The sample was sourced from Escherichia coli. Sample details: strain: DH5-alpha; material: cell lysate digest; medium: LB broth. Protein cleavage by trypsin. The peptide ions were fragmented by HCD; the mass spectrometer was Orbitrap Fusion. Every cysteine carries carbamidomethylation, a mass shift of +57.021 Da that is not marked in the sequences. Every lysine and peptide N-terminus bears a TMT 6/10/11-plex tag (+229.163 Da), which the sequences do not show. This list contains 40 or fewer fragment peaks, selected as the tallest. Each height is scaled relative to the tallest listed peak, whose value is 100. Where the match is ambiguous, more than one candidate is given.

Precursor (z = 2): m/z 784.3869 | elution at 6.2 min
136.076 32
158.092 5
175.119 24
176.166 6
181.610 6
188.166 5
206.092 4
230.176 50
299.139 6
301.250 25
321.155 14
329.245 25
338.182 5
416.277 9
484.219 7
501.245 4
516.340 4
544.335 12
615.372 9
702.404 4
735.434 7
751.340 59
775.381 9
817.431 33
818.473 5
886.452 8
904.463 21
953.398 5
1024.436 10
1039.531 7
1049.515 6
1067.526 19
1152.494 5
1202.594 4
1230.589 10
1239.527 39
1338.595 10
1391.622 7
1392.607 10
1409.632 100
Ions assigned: 136.076 = imm Y | 158.092 = y1-NH3 | 175.119 = y1 | 321.155 = y2-NH3 | 329.245 = b1 | 338.182 = y2 | 416.277 = b2 | 484.219 = y3-NH3 | 501.245 = y3 | 516.340 = a3 | 544.335 = b3 | 615.372 = b4 | 702.404 = b5 | 751.340 = y5 | 775.381 = p-H2O 2+ | 817.431 = b6 | 886.452 = b7-H2O | 904.463 = b7 | 953.398 = y7 | 1024.436 = y8 | 1039.531 = a8 | 1049.515 = b8-H2O | 1067.526 = b8 | 1152.494 = y9 | 1202.594 = a9 | 1230.589 = b9 | 1239.527 = y10
ID: VSQASDSYYYR
Match confidence: 99%
Alternative assignments: n/a
Modified residues: only the fixed ones; Chemical formula: C67[13C]4H103N16[15N]O23; Monoisotopic mass: 1566.7517 Da; Precursor mass error: +4.8 ppm; Matched intensity: 62%; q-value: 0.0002; From protein: Protein ElaB (elaB, P0AEH7); Position in protein: 54-64; Organism: Escherichia coli; Observed mass: 1566.759 Da; Order taken from the database: none